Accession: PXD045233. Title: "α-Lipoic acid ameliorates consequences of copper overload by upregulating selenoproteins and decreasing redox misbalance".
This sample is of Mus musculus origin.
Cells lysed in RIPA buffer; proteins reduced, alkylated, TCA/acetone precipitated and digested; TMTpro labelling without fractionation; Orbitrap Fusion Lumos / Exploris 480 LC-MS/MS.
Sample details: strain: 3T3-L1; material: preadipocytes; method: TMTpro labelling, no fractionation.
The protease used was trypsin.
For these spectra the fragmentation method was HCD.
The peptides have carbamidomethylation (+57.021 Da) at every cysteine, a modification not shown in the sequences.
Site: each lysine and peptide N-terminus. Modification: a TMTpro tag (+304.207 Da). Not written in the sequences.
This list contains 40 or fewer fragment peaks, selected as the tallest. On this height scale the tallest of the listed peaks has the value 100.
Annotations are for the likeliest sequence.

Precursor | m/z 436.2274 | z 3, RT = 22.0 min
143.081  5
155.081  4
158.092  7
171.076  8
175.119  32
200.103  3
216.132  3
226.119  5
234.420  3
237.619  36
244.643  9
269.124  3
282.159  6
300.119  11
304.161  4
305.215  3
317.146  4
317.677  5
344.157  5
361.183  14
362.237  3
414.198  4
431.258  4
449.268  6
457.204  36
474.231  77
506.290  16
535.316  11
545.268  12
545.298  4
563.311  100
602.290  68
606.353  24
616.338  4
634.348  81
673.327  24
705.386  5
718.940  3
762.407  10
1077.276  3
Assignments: [(175.119, "y1 +R"), (304.161, "y2 +E"), (361.183, "y3 +G"), (474.231, "y4 +P(ox)"), (237.619, "y4 2+"), (545.268, "y5 +A"), (602.290, "y6 +G"), (673.327, "y7 +A"), (362.237, "b1 +G"), (634.348, "b5"), (705.386, "b6 +A"), (762.407, "b7 +G"), (158.092, "y1-NH3"), (344.157, "y3-NH3"), (457.204, "y4-NH3"), (616.338, "b5-H2O"), (606.353, "a5"), (143.081, "int(P(ox)G-CO)"), (171.076, "int(P(ox)G)"), (200.103, "int(AGA)"), (300.119, "int(P(ox)GE)"), (305.215, "whole tag")]
Proposed peptide: GGGGTAGAP(ox)GER - fairly confident
Elemental formula: C46[13C]7H88N16[15N]2O20; Precursor mass error: +0.4 ppm; Explained intensity: 71%; Protein match: Collagen alpha-3(VI) chain (Col6a3, E9PWQ3); Protein positions: 2249-2260; Species: Mus musculus; Observed mass: 1305.660 Da; Residues the ladder does not order: G2-T5